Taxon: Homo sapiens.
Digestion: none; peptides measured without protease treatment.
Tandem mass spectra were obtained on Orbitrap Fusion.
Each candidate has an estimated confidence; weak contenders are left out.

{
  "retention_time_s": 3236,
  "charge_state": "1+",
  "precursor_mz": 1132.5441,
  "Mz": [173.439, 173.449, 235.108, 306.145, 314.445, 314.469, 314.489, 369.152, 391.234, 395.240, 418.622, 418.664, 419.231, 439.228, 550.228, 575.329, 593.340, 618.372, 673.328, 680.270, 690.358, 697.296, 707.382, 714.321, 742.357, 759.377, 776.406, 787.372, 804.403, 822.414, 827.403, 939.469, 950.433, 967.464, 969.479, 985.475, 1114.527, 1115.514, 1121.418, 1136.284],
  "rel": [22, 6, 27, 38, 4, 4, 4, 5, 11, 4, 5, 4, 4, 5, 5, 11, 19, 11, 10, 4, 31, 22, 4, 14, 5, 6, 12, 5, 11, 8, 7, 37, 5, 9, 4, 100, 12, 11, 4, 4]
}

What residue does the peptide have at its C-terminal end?
Phenylalanine, written F.

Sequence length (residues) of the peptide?
The peptide has 9 residues.

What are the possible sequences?
YAAIRDNYF (confidence 99%)

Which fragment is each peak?
306.15 b3, 939.47 a8, 690.36 b6, 235.11 b2, 697.30 y5-NH3, 714.32 y5, 776.41 a7, 1114.53 p-H2O, 1115.51 p-NH3, 575.33 b5, 804.40 b7, 391.23 a4, 673.33 b6-NH3, 967.46 b8, 827.40 y6, 787.37 b7-NH3, 950.43 b8-NH3, 969.48 y8, 419.23 b4

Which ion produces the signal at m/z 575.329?
That peak, m/z 575.329, is b5: the first 5 residues (YAAIR), charge 1+.

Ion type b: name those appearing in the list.
b2, b3, b4, b5, b6, b7 and b8.

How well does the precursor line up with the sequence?
Using the theoretical m/z of 1132.5422, one obtains an error of +1.7 ppm.

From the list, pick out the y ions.
y5, y6 and y8.